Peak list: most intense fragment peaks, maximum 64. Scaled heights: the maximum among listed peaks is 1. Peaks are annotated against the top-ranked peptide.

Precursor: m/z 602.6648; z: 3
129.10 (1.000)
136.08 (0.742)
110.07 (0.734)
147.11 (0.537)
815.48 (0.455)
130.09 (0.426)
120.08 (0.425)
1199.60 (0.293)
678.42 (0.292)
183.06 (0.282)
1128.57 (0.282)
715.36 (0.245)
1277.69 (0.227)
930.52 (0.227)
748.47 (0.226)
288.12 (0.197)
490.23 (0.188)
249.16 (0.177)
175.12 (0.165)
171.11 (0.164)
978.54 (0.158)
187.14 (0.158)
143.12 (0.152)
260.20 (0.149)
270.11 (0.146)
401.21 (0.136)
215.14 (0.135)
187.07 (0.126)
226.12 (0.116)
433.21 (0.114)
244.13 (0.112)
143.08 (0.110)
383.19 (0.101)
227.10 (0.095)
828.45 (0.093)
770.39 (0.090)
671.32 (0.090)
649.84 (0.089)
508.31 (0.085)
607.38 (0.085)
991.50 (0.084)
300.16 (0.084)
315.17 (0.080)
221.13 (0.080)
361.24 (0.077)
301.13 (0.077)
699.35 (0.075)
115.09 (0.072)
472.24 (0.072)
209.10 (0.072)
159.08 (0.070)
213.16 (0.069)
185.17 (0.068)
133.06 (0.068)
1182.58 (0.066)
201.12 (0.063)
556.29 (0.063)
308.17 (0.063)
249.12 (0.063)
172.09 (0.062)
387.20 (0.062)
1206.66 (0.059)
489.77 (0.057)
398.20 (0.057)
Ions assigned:
ion	m/z
y1	147.11
y2	260.20
y3	361.24
y4	508.31
y5	607.38
y6	678.42
y7	815.48
y8	978.54
y8(2+)	489.77
y10	1206.66
y11	1277.69
b2	244.13
b3	315.17
b7	715.36
b8	828.45
b9	991.50
b10	1128.57
b11	1199.60
b12(2+)	649.84
y1-H2O	129.10
y1-NH3	130.09
b2-H2O	226.12
b2-NH3	227.10
b4-H2O	398.20
b11-NH3	1182.58
int(AV-CO)	143.12
int(DA-CO)	159.08
int(AV)	171.11
int(DA)	187.07
int(TI-CO)	187.14
int(HA)	209.10
int(TI)	215.14
int(FT-CO)	221.13
int(FT)	249.12
int(DAT-H2O)	270.11
int(DAT)	288.12
int(IAD)	300.16
int(YH)	301.13
int(HAV)	308.17
imm H	110.07
imm F	120.08
imm Y	136.08
Leading candidate: KDATIADIYHAVFTLK, probability 0.99
Mods: none
Precursor error: +0.1 ppm
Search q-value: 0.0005
Residues the ladder does not order: K1-D2, T4-I5

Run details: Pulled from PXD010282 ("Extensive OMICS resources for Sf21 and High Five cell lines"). Species listed for the study: Spodoptera frugiperda and Trichoplusia ni. Conditions of this sample: strain: Sf21; material: cells; extract: tryptic peptides, high pH reversed-phase prefractionated; method: MaxQuant Andromeda peak list, HCD FTMS. The enzyme used for digestion was trypsin. Note that fragments of known charge are reported as if singly charged.